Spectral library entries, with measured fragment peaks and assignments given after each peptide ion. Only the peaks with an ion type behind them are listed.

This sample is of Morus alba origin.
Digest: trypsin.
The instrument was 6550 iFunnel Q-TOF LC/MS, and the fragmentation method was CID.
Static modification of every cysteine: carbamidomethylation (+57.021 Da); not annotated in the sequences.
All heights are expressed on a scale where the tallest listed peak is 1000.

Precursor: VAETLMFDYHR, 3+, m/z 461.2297
72.0806 (1000) immonium V
74.0598 (201) immonium T
120.0788 (108) immonium F
136.0741 (137) immonium Y
143.1175 (331) a2
171.1124 (254) b2
175.1186 (211) y1
312.1761 (148) y2
369.1727 (248) y5++
434.6919 (192) y6++
475.2458 (107) y3
482.2324 (98) y7-H2O++
597.2629 (99) y9-H2O++
606.2771 (289) y9++
633.2779 (111) y10-NH3++
641.7936 (188) y10++
737.3362 (152) y5
868.3676 (90) y6
Match probability: 0.90